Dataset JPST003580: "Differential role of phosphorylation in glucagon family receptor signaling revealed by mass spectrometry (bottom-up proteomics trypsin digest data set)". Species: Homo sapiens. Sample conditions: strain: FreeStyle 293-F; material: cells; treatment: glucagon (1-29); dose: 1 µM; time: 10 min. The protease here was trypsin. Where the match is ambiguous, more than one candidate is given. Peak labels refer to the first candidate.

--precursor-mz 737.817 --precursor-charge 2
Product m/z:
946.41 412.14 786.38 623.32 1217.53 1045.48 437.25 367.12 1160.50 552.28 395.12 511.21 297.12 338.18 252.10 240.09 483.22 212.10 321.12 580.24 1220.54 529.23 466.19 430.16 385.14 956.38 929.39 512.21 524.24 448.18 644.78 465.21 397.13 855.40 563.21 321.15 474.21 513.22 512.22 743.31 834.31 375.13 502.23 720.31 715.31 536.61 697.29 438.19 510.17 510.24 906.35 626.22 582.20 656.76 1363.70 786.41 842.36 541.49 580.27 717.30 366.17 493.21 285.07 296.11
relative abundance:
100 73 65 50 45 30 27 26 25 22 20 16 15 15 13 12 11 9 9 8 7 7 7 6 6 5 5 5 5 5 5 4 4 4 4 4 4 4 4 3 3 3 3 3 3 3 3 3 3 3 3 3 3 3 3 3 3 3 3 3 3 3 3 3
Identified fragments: y2 +YR 338.18; y3 +V 437.25; y4 +D 552.28; y5 +A 623.32; y6 +Y 786.38; y7 +C[+57.0215] 946.41; y8 +V 1045.48; y9 +D 1160.50; y10 +G 1217.53; y11^2 +A 644.78; b4 430.16; b5 +V 529.23; y2-17 321.15; y7-17 929.39; b2-18 240.09; b3-18 297.12; b4-18 412.14; b5-18 511.21; b7-18 834.31; int(DVC[+57.0215]) 375.13; int(C[+57.0215]YAD) 510.17
Best hit: E[+57.0215]AGDVC[+57.0215]YADVYR [leaning, 65%]; [+57.0215]-EAGDVC[+57.0215]YADVYR [doubtful, 15%]